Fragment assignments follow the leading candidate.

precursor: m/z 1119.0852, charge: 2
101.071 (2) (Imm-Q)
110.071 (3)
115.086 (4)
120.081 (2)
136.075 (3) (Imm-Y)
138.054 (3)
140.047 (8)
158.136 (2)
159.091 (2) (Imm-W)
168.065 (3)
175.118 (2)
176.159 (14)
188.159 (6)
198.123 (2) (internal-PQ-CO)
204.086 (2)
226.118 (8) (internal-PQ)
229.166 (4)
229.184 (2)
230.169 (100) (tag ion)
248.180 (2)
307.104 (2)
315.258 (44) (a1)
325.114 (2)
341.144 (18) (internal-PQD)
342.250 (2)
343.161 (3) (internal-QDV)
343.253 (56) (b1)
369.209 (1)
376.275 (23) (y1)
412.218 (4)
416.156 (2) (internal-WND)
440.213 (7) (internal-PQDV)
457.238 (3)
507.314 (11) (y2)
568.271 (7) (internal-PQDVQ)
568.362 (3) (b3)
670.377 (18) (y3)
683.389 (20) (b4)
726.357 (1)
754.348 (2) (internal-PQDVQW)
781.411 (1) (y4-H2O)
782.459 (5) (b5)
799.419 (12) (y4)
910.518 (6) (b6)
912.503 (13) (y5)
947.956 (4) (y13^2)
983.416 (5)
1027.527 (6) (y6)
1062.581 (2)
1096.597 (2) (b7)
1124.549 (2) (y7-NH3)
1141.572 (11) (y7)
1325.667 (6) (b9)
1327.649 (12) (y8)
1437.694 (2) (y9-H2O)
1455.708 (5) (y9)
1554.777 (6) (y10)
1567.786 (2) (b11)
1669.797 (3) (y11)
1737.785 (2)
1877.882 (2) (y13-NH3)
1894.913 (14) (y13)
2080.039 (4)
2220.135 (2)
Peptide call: [+229.1629]-IPQDVQWNDIEYMK[+229.1629], near certain
Modifications: a TMT 6/10/11-plex tag on the N-terminus and a TMT 6/10/11-plex tag on K14
Cleavages seen: 12 of 13
Protein's organism: Nematostella vectensis
Order not fixed by the main ion series: P2-Q3

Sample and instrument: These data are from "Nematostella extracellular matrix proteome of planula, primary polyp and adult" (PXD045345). The biological source of the sample is Nematostella vectensis. Sample conditions: material: decellularized mesoglea (extracellular matrix). Protein cleavage by trypsin. Note that the instrument was Q Exactive.